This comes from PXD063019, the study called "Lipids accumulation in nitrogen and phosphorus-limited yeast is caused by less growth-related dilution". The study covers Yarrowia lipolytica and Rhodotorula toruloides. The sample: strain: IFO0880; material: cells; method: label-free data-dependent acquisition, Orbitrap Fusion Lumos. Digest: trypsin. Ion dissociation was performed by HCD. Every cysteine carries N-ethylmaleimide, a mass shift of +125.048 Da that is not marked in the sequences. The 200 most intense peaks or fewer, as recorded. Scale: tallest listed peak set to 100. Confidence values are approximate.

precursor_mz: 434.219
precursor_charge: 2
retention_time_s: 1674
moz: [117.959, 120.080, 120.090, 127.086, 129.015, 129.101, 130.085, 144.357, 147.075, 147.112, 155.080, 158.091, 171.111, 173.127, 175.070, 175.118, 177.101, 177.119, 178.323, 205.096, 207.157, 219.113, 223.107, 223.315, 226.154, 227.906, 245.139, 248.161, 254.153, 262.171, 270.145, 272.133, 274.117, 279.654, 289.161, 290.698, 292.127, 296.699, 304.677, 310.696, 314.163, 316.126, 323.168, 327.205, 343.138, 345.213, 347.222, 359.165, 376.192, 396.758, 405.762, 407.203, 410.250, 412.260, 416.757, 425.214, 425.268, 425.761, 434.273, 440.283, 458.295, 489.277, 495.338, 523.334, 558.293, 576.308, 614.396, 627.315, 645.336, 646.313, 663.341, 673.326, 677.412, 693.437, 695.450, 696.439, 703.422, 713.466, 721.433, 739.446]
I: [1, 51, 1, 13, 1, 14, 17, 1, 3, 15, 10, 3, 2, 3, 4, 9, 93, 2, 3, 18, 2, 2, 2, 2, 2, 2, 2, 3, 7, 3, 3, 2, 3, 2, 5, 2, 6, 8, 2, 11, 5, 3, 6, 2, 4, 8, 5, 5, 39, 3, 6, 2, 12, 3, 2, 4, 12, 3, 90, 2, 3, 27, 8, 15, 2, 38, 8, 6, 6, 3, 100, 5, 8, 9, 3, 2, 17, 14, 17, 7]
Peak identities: 175.118 y1 +R; 289.161 y2 +N; 376.192 y3 +S; 489.277 y4 +L; 245.139 y4++; 576.308 y5 +S; 663.341 y6 +S; 205.096 b2 +GF; 292.127 b3 +S; 158.091 y1-NH3; 272.133 y2-NH3; 359.165 y3-NH3; 558.293 y5-H2O; 279.654 y5-H2O++; 645.336 y6-H2O; 646.313 y6-NH3; 323.168 y6-H2O++; 274.117 b3-H2O; 177.101 a2; 425.214 parent-H2O++; 147.075 int(SS-CO); 175.070 int(SS); 120.080 immonium F
Interpretation: GFSSLSNR
Estimated probability: 99%
Modifications: none
Chemical formula: C36H58N12O13
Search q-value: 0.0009
Probable second peptide in the scan: GPVRLPTK, 2+, precursor 434.27. Ions: 147.112 y1; 155.080 b2; 248.161 y2; 345.213 y3; 410.250 b4; 458.295 y4; 523.334 b5; 614.396 y5; 713.466 y6; 721.433 b7